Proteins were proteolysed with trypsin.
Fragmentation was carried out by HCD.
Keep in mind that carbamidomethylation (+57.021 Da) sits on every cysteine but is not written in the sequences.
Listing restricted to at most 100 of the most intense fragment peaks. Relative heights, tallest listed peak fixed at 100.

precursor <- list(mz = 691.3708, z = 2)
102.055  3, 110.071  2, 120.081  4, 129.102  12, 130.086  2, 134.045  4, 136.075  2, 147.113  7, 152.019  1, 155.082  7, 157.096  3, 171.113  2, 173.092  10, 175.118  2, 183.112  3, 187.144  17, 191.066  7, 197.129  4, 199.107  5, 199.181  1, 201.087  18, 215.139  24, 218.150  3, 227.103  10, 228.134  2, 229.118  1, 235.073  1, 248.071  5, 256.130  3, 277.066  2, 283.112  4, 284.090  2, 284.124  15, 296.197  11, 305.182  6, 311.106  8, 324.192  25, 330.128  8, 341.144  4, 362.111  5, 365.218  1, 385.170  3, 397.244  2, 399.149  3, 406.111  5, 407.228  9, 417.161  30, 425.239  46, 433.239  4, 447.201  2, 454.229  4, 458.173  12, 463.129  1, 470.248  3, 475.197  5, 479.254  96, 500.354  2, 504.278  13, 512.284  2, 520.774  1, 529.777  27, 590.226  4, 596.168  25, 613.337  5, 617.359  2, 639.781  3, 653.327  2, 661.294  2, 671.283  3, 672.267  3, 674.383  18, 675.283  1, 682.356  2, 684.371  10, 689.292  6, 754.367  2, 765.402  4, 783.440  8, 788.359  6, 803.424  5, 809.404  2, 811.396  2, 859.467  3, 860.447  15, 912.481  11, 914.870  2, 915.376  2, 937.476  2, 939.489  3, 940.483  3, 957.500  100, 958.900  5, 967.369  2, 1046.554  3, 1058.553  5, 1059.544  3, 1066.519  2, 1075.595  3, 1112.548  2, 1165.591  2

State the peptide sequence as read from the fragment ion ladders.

Precursor m/z 691.3708 at 2+ works out to 1380.727 Da neutral mass.

The y series is read from the C-terminus and starts from water plus a proton (19.018):
y1 147.113: +128.095 = K
y2 218.150: +71.037 = A
y3 305.182: +87.032 = S
y4 433.239: +128.057 = Q
y5 504.278: +71.039 = A
y6 617.359: +113.081 = L/I
y7 674.383: +57.024 = G
y8 803.424: +129.041 = E
y9 860.447: +57.023 = G
y10 957.500: +97.053 = P
y11 1058.553: +101.053 = T
Interval from the last y ion to the full peptide (MH+): 323.18 = a gap (residues unknown)

b series read N-terminus first; origin at a proton (1.007):
b? 324.192: +323.185 = a gap (residues unknown)
b? 425.239: +101.047 = T

Reading, N- to C-terminus: [gap 323.185]TPGEGLAQSAK (unresolved stretches are given as masses). Mass does not tell L from I, so L stands for either.

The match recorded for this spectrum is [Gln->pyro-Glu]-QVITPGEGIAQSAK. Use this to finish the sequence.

[Gln->pyro-Glu]-QVI weighs 323.185, for the gap of 323.185.
Its calculated mass is 1380.725 Da, and the precursor gives 1380.727.

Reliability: 99%
Matched peaks: y1 at 147.113; y2 at 218.150; y3 at 305.182; y4 at 433.239; y5 at 504.278; y6 at 617.359; y7 at 674.383; y8 at 803.424; y9 at 860.447; y10 at 957.500; y10^2 at 479.254; y11 at 1058.553; y11^2 at 529.777; b3 at 324.192; b4 at 425.239; y1-18 at 129.102; y1-17 at 130.086; y10-18 at 939.489; y10-18^2 at 470.248; y11-18^2 at 520.774; b4-18 at 407.228; b11-18 at 1059.544; a2 at 183.112; a3 at 296.197; a4 at 397.244; internal PG at 155.082; internal GI at 171.113; internal IT-28 at 187.144; internal IT-18 at 197.129; internal TP at 199.107; internal IT at 215.139; internal TPG at 256.130; internal PGE at 284.124; internal PGEG at 341.144; internal TPGE at 385.170; internal PGEGI at 454.229; immonium E at 102.055